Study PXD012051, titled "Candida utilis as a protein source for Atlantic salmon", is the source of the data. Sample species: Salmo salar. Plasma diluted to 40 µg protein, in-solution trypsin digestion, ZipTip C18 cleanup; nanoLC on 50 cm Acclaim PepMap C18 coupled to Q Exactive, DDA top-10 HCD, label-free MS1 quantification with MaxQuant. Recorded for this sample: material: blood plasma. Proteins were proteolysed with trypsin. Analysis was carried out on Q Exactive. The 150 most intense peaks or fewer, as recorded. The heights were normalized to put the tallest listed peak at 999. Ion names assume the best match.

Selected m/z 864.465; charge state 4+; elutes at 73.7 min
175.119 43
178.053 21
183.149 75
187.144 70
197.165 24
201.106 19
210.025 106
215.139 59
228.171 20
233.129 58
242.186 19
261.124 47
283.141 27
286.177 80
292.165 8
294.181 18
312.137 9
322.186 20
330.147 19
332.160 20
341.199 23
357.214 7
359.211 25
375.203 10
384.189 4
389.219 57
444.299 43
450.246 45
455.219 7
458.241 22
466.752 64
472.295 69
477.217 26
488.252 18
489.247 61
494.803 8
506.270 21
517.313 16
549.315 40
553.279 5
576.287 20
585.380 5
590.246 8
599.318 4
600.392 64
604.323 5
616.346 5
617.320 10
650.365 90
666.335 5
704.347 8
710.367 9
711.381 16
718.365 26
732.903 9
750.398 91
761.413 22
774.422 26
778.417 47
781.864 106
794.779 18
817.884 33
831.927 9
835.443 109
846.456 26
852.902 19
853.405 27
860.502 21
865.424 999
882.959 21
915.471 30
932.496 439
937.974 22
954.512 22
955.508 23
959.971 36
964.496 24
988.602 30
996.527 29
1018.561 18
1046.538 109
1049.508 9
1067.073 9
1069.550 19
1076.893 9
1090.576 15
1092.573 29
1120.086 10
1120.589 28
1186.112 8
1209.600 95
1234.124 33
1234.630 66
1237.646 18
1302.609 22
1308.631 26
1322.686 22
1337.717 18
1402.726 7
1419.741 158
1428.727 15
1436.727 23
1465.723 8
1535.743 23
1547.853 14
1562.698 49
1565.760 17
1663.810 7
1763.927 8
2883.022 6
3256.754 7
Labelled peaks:
175.12: y1
322.19: y2
450.25: y3
549.32: y4
650.37: y5
778.42: y6
835.44: y7
932.50: y8
466.75: y8^2
1046.54: y9
1209.60: y10
1322.69: y11
1419.74: y12
710.37: y12^2
1547.85: y13
774.42: y13^2
831.93: y14^2
1763.93: y15
1069.55: y18^2
1120.09: y19^2
1234.12: y21^2
228.17: b2
359.21: b3
472.30: b4
600.39: b5
860.50: b7
988.60: b8
494.80: b8^2
732.90: b12^2
954.51: b16^2
1018.56: b17^2
1067.07: b18^2
915.47: y8-NH3
458.24: y8-NH3^2
1402.73: y12-NH3
937.97: y16-NH3^2
341.20: b3-H2O
444.30: a4
233.13: int(PY-CO)
242.19: int(IK)
261.12: int(PY)
283.14: int(PGQ)
292.17: int(YK)
312.14: int(PMT-H2O)
330.15: int(PMT)
375.20: int(FVQ)
384.19: int(PGQT)
389.22: int(KPY)
477.22: int(PMTF)
488.25: int(PIYN)
517.31: int(KPYK)
576.29: int(PMTFV)
704.35: int(PMTFVQ)
1234.63: y21^2 iso1
Best candidate: KVMIKPYKPMTFVQTDKPIYNPGQTVQFR
Probability: 0.99
Mods: none
Formula: C160H252N40O41S2
Calculated mass: 3453.8305 Da
Backbone bonds with an ion: 24 of 28
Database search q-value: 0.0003
From protein: Alpha-2-macroglobulin (LOC106580921, A0A1S3NRT6)
Position in protein: 117-145
Taxon: Salmo salar
Measured neutral mass: 3453.831 Da
Stretches of unproven order: K1-V2, P6-Y7, P9-M10, V13-Q14